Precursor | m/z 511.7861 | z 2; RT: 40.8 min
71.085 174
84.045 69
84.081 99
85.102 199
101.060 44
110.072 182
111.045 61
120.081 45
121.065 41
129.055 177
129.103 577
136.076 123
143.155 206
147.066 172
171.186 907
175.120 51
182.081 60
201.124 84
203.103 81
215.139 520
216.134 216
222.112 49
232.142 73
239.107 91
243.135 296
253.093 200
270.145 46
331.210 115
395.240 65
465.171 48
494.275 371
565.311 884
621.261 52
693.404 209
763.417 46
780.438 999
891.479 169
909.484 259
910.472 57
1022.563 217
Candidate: IESKAYVGR
Assignment confidence: 99%
Mods: none
Explained intensity: 57%
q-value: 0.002
Source protein: Dynactin subunit 6 (DCTN6, O00399)
Species: Homo sapiens
Precursor neutral mass: 1021.558 Da
Assignments:
m/z 175.120: y1
m/z 232.142: y2
m/z 331.210: y3
m/z 494.275: y4
m/z 565.311: y5
m/z 693.404: y6
m/z 780.438: y7
m/z 909.484: y8
m/z 243.135: b2
m/z 763.417: y7-NH3
m/z 891.479: y8-H2O
m/z 215.139: a2
m/z 1022.563: p
m/z 216.134: internal SK
m/z 84.045: immonium E-H2O
m/z 84.081: immonium K-NH3
m/z 136.076: immonium Y

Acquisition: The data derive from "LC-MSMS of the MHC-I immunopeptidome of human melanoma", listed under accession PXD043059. The origin of the sample is Homo sapiens. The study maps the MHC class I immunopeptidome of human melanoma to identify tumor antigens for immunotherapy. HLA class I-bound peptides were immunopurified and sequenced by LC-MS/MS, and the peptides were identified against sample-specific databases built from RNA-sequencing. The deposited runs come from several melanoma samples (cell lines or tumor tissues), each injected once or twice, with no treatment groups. Recorded for this sample: extract: MHC class I immunoprecipitated peptides. No protease was used to prepare these peptides. Measured on orbitrap.